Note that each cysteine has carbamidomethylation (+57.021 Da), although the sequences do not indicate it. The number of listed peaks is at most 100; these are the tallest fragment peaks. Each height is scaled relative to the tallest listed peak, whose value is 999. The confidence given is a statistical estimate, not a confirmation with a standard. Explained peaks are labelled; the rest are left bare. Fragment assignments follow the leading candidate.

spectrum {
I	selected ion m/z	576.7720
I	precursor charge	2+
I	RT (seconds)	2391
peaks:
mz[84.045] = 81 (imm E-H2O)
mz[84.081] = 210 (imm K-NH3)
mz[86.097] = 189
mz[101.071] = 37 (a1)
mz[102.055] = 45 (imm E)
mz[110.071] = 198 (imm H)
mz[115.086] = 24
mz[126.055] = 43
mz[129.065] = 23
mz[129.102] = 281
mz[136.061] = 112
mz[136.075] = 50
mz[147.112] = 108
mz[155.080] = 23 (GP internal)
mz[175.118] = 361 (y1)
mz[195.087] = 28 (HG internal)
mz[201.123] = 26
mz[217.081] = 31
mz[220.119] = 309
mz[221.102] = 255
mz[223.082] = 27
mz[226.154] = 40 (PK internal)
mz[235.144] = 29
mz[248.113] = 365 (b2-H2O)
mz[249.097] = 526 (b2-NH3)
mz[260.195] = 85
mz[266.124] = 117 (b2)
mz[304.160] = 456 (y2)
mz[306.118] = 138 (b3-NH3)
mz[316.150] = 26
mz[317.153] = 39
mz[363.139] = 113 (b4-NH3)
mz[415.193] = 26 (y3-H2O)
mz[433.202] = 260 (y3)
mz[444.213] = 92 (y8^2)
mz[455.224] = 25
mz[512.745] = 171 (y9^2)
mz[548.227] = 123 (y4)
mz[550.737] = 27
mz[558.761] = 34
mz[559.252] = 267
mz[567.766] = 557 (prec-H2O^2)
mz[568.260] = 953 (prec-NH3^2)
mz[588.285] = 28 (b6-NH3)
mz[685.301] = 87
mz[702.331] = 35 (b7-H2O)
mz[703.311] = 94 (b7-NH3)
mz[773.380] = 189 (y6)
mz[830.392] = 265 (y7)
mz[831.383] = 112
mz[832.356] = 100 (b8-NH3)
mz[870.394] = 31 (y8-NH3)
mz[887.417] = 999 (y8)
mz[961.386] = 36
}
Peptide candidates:
1. QHGGPKDEER	99%
Elemental formula: C46H73N17O18
Precursor mass error: -2.2 ppm
Cleavages seen: 8 of 9
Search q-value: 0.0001

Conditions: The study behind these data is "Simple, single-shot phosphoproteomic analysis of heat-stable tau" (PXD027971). Organisms in this study: Macaca mulatta and Rattus norvegicus. Sample details: material: dorsolateral prefrontal cortex; time: 15.5 years of age; age group: young; extract: heat-stable fraction, total lysate (unenriched). Digest: trypsin. Spectra were acquired on Q Exactive.